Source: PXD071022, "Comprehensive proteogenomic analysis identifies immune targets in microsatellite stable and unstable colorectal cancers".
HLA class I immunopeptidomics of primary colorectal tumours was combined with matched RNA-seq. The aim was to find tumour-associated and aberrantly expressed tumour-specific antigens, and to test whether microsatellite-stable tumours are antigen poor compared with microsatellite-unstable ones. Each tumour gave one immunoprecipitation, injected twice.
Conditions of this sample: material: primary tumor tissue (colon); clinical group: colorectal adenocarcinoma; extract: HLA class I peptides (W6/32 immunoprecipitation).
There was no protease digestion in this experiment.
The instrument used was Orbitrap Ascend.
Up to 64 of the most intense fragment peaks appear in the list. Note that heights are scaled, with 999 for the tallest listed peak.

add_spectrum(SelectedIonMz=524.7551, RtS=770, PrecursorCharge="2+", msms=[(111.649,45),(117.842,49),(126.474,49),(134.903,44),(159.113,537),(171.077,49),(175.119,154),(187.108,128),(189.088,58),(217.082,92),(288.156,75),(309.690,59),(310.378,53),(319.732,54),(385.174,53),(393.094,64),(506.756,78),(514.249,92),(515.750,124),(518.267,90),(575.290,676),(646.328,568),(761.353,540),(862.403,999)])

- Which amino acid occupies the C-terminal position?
  R = arginine.

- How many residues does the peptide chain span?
  Number of residues: 11.

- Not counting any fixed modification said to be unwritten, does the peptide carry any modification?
  No modifications to list.

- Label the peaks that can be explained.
  y9+ (862.403), y6+ (575.290), y7+ (646.328), y8+ (761.353), a2+ (159.113), y1+ (175.119), b2+ (187.108), precursor-H2O++ (515.750), internal-TD (217.082), y5+ (518.267), b3+ (288.156), internal-TD-CO (189.088), b4-H2O+ (385.174)

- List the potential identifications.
  1. SVTDAGGSAQR 0.99

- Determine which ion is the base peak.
  The peak at m/z 862.403 is y9+: the last 9 residues (TDAGGSAQR), charge 1+.